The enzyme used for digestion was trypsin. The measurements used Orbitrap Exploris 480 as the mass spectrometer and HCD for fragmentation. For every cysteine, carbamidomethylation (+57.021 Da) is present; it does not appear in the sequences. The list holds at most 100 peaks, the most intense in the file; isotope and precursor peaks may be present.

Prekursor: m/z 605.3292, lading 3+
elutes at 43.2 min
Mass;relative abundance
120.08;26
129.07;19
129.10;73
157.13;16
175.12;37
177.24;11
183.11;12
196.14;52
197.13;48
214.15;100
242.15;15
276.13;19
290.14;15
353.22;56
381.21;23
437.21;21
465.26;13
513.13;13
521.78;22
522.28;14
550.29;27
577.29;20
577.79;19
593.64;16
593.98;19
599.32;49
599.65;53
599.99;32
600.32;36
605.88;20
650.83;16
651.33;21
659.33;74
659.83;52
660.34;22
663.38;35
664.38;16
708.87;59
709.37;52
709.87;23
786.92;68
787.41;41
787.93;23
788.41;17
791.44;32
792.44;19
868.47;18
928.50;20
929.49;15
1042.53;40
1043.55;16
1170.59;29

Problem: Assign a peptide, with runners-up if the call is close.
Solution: QIGVVFQNHQLLFDR (prob. 0.99)

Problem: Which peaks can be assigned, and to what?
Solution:
ion	m/z
immonium F	120.08
y1	175.12
a2	214.15
b2	242.15
internal FQ	276.13
y2	290.14
b4-NH3	381.21
y3	437.21
y8^2	521.78
y8^2 13C	522.28
y4	550.29
y9-NH3^2	577.29
y9-NH3^2 13C	577.79
prec-H2O^3	599.32
prec-H2O^3 13C	599.65
prec-H2O^3 13C2	599.99
prec-H2O^3 13C3	600.32
y10-NH3^2	650.83
y10-NH3^2 13C	651.33
y10^2	659.33
y10^2 13C	659.83
y10^2 13C2	660.34
y5	663.38
y5 13C	664.38
y11^2	708.87
y11^2 13C	709.37
y11^2 13C2	709.87
y13^2	786.92
y13^2 13C	787.41
y6	791.44
y6 13C	792.44
b8-H2O	868.47
y7	928.50
y8	1042.53
y9	1170.59